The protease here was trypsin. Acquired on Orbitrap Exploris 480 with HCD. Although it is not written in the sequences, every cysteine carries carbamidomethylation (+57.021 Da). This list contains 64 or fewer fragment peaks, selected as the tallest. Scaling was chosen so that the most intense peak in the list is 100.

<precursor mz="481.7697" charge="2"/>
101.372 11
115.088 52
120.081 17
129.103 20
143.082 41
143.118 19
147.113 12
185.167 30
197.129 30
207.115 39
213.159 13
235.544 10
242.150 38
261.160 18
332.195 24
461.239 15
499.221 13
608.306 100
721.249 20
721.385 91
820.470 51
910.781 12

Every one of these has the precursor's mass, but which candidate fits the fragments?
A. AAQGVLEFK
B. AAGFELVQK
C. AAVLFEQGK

AAVLFEQGK, option C. Count the b and y ions that match: 3 for A, 3 for B and 8 for C.

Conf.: 0.99
Peak assignments:
115.088	a2
120.081	Imm-F
129.103	y1-H2O
143.082	b2
147.113	y1
185.167	VL-CO internal
213.159	VL internal
242.150	b3
261.160	LF internal
332.195	y3
461.239	y4
608.306	y5
721.385	y6
820.470	y7